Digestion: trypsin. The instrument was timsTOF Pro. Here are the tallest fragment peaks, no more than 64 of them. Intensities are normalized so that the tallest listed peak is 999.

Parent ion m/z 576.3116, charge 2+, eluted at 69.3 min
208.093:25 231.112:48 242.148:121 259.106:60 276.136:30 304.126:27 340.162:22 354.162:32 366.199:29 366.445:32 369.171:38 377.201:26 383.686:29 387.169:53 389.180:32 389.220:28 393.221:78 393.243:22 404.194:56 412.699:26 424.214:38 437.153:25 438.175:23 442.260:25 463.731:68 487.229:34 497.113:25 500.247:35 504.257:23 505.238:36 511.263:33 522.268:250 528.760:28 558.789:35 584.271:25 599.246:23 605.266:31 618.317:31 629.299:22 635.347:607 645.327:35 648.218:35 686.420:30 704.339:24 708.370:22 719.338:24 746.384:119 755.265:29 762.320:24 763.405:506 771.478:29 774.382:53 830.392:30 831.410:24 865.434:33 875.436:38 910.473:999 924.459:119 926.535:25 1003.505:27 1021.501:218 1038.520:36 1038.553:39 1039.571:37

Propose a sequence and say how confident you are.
{"LQFQLEAFR": "confident"}

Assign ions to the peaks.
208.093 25 ?
231.112 48 ?
242.148 121 b2
259.106 60 ?
276.136 30 ?
304.126 27 ?
340.162 22 ?
354.162 32 ?
366.199 29 ?
366.445 32 ?
369.171 38 ?
377.201 26 ?
383.686 29 ?
387.169 53 ?
389.180 32 ?
389.220 28 b3
393.221 78 y3
393.243 22 ?
404.194 56 ?
412.699 26 ?
424.214 38 ?
437.153 25 ?
438.175 23 ?
442.260 25 ?
463.731 68 ?
487.229 34 ?
497.113 25 ?
500.247 35 b4-17
504.257 23 y4-18
505.238 36 y4-17
511.263 33 ?
522.268 250 y4
528.760 28 ?
558.789 35 ?
584.271 25 ?
599.246 23 ?
605.266 31 ?
618.317 31 y5-17
629.299 22 ?
635.347 607 y5
645.327 35 ?
648.218 35 ?
686.420 30 ?
704.339 24 ?
708.370 22 ?
719.338 24 ?
746.384 119 y6-17
755.265 29 ?
762.320 24 ?
763.405 506 y6
771.478 29 ?
774.382 53 ?
830.392 30 ?
831.410 24 ?
865.434 33 ?
875.436 38 ?
910.473 999 y7
924.459 119 ?
926.535 25 ?
1003.505 27 ?
1021.501 218 y8-17
1038.520 36 ?
1038.553 39 ?
1039.571 37 ?

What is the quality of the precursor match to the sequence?
Calculated m/z 576.3140 implies an error of -4.2 ppm.

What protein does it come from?
Zona pellucida sperm-binding protein 3 (firrm, A0A6P6LXM0, Carassius auratus), residues 335 to 343 (shared; other genes: 35).